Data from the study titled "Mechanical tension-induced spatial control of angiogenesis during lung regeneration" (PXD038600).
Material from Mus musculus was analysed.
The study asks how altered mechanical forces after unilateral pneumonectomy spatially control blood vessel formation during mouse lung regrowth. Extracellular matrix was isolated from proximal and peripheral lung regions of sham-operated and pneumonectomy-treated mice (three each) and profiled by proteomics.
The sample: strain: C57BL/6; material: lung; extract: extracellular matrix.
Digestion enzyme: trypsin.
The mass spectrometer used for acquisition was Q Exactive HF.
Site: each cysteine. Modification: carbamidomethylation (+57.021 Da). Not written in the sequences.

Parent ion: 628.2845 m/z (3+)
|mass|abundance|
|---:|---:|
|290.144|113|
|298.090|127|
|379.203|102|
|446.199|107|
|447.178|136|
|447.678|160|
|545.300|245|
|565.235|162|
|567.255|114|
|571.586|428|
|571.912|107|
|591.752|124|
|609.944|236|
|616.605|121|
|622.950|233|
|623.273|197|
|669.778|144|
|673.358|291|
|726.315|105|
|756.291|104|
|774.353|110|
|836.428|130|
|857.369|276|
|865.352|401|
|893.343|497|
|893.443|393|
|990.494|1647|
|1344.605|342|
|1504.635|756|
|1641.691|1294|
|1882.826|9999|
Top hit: GLAHCGCHPGYQLAADR
Reliability: firm, 99%
Elemental formula: C78H119N27O24S2
Error: -2.4 ppm
Intensity explained: 88%
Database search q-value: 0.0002
Protein match: Multiple epidermal growth factor-like domains protein 6 (Megf6, Q80V70)
Protein positions: 266-282
Taxon: Mus musculus
Neutral mass: 1881.832 Da
Residues whose order the peaks leave open: G1-A3, G6-C7, D16-R17
Annotated peaks: y_2 +DR at 290.144, y_5 +LAA at 545.300, y_6 +Q at 673.358, y_7 +Y at 836.428, y_8 +G at 893.443, y_9 +P at 990.494, y_12 +GCH at 1344.605, y_13 +C at 1504.635, y_14 +H at 1641.691, b_4 at 379.203, b_7 +CGC at 756.291, b_8 +H at 893.343, b_8^2 at 447.178, b_12^2 at 669.778, b_13^2 +L at 726.315, a_8 at 865.352, parent at 1882.826, internal PGYQ at 446.199